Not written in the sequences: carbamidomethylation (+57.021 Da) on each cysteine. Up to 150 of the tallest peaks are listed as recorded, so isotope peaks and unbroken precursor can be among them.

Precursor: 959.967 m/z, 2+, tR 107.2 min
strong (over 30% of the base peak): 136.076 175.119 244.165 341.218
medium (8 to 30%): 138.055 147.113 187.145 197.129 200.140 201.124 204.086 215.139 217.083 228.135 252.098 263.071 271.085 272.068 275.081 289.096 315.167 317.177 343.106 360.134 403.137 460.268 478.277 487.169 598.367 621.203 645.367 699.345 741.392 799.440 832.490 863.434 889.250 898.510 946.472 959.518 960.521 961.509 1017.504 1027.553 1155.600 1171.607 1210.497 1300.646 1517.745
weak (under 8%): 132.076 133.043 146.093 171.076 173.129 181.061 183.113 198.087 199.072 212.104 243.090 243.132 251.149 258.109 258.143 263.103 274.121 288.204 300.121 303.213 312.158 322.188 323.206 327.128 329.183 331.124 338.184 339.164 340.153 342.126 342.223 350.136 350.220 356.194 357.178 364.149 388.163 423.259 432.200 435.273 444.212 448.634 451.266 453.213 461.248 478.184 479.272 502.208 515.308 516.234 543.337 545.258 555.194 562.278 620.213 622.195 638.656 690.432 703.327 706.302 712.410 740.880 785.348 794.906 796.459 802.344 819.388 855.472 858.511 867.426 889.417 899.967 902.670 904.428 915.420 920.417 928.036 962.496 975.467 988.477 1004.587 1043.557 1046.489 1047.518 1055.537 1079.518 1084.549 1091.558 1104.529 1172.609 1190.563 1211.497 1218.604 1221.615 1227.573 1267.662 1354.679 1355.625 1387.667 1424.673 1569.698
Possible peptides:
1) ITSETSEQSTSFGILYR [90%]
PTMs: none
Molecular formula: C83H131N21O31
Calculated mass: 1917.9320 Da
Explained intensity: 12%
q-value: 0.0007
Observed mass: 1917.919 Da
Residues whose order the peaks leave open: I1-T2, S3-T5, S9-T10, S11-I14
Fragment assignments:
  136.076 immonium Y
  175.119 y1
  187.145 a2
  197.129 b2-18
  215.139 b2
  338.184 y2
  451.266 y3
  855.472 y7
  1043.557 y9
  1171.607 y10
  1172.609 y10 M+1
  1300.646 y11
  1387.667 y12
Probable second peptide in the scan: QCAYDFESNIIVHPPK (2+, m/z 959.46): y1 147.113, y2 244.165, b2 289.096, y3 341.218, b3 360.134, y4 478.277, y6 690.432, y9 1004.587

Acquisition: The sample was sourced from Schistosoma mansoni. Proteolytic enzyme: trypsin.